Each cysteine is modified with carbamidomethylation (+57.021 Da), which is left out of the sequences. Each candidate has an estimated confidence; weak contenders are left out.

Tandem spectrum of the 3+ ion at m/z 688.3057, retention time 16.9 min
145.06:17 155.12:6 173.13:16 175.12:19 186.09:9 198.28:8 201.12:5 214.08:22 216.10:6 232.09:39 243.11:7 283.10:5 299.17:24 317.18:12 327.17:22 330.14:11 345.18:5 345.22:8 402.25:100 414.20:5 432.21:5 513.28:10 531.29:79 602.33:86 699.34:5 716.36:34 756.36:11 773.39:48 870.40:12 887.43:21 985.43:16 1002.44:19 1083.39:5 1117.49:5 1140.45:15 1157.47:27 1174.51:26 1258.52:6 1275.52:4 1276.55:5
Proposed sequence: SGSISGGQNTGDDNGNAEGGLR
Assignment confidence: 0.99
Lower-ranked matches: none found
Modifications: none | Mass error: +0.2 ppm | Intensity explained: 88% | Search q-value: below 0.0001 | Organism: Sordaria macrospora
Assigned peaks: 175.12 y1 +R; 345.22 y3 +GL; 402.25 y4 +G; 531.29 y5 +E; 602.33 y6 +A; 716.36 y7 +N; 773.39 y8 +G; 887.43 y9 +N; 1117.49 y11 +DD; 1174.51 y12 +G; 145.06 b2 +SG; 232.09 b3 +S; 345.18 b4 +I; 432.21 b5 +S; 513.28 y5-H2O; 699.34 y7-NH3; 756.36 y8-NH3; 870.40 y9-NH3; 985.43 y10-NH3; 1157.47 y12-NH3; 1258.52 y13-NH3; 214.08 b3-H2O; 327.17 b4-H2O; 414.20 b5-H2O; 317.18 a4; 173.13 internal SI-CO; 186.09 internal GQ; 201.12 internal SI; 216.10 internal NT; 243.11 internal QN; 330.14 internal SGGQ

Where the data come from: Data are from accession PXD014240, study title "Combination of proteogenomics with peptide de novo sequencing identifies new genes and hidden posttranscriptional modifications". Origin (species): Sordaria macrospora. Conditions of this sample: strain: R19027 (wild type); genotype: wild type; genome: PRJNA391581; material: mycelium; time: 7 days; medium: BMM liquid medium; method: trypsin digestion, pH 8. Peptides were produced with trypsin as the protease.